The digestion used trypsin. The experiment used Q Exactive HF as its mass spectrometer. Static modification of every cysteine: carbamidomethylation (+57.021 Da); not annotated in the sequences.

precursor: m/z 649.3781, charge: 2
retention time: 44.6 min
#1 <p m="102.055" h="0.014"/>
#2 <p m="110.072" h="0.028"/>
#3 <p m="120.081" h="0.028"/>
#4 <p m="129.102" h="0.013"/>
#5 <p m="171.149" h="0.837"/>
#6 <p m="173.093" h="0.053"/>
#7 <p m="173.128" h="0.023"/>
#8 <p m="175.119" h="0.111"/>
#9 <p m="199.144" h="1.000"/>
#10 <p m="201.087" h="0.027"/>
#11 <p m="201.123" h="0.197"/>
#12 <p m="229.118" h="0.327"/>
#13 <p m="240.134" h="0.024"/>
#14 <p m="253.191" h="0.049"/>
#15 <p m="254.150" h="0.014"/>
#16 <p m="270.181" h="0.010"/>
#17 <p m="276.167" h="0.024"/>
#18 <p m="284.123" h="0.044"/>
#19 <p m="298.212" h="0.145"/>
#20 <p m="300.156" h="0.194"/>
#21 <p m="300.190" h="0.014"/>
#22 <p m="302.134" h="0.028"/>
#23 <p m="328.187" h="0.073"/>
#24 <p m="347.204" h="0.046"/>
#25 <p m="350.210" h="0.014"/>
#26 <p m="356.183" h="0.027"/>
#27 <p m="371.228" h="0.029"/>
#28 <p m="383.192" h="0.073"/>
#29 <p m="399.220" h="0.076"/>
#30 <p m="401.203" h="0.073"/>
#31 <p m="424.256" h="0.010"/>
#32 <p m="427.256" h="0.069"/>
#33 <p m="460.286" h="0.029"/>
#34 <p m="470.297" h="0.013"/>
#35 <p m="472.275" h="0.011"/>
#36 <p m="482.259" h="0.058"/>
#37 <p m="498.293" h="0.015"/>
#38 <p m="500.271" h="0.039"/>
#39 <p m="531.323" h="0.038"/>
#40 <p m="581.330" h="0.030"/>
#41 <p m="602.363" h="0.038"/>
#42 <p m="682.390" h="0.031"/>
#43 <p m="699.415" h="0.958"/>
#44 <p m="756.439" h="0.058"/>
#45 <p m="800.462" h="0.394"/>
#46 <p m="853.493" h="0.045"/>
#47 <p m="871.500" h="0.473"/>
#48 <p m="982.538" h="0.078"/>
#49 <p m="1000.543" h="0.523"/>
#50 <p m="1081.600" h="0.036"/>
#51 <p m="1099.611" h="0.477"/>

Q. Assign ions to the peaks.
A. 175.119 = y1 +R, 276.167 = y2 +T, 347.204 = y3 +A, 460.286 = y4 +L, 531.323 = y5 +A, 602.363 = y6 +A, 699.415 = y7 +P, 350.210 = y7 2+, 800.462 = y8 +T, 871.500 = y9 +A, 1000.543 = y10 +E, 1099.611 = y11 +V, 199.144 = b2 +VV, 298.212 = b3 +V, 427.256 = b4 +E, 498.293 = b5 +A, 682.390 = y7-NH3, 853.493 = y9-H2O, 982.538 = y10-H2O, 1081.600 = y11-H2O, 581.330 = b6-H2O, 171.149 = a2, 470.297 = a5, 173.093 = int AT, 201.087 = int EA, 201.123 = int VE-CO, 229.118 = int VE, 240.134 = int PAA, 284.123 = int EAT-H2O, 300.156 = int VEA, 302.134 = int EAT, 328.187 = int VVE, 401.203 = int VEAT, 424.256 = int PAALA, 102.055 = imm E

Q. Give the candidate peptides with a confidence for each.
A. VVVEATPAALATR (very high, 99%)

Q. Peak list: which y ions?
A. y1, y2, y3, y4, y5, y6, y7, y8, y9, y10 and y11.

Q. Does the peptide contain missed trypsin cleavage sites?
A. Missed cleavages: none.

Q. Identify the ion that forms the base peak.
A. At m/z 199.144 the ion is b2, which denotes the first 2 residues (VV), charge 1+.